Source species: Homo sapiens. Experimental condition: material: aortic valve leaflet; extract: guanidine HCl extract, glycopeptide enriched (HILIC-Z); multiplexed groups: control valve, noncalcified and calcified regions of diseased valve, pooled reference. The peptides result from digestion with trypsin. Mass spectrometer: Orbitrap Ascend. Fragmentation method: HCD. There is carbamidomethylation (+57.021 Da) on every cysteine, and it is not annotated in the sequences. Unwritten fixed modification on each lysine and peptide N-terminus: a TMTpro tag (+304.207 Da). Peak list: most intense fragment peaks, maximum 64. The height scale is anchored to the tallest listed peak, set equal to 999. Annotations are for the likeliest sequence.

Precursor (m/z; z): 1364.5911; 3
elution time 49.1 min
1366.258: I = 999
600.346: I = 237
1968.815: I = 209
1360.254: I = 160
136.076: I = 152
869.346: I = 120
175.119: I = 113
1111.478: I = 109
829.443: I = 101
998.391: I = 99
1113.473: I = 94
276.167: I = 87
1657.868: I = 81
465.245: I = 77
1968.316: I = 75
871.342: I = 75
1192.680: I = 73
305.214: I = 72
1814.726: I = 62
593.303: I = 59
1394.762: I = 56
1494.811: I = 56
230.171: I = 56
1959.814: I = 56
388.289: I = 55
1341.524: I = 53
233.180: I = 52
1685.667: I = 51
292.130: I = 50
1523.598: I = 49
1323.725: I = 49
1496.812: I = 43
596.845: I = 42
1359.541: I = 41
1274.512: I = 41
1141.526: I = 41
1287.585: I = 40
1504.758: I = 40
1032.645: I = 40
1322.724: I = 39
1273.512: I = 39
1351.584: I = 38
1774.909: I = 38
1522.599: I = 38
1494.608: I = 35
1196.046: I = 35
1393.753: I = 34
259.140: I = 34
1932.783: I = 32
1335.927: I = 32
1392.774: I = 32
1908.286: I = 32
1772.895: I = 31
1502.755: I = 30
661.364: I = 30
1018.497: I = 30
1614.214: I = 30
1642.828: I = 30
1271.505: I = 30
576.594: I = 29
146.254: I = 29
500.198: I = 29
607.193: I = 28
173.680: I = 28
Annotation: 175.119 (y1 +R), 276.167 (y2 +T), 600.346 (y5 +PQV), 1032.645 (y6 +K), 1192.680 (y7 +C), 596.845 (y7++), 661.364 (y8++ +E), 465.245 (b1 +C), 869.346 (b4 +Q[Deamidated]CD), 998.391 (b5 +E), 1111.478 (b6 +L), 1271.505 (b7 +C), 259.140 (y2-NH3), 1196.046 (y17-NH3++), 136.076 (imm Y), 305.214 (cleaved tag)
Possible identities:
  CQ[Deamidated]CDELCSYYQSCCTDYTAECKPQVTR (prob. 0.45)
Measured neutral mass: 4090.751 Da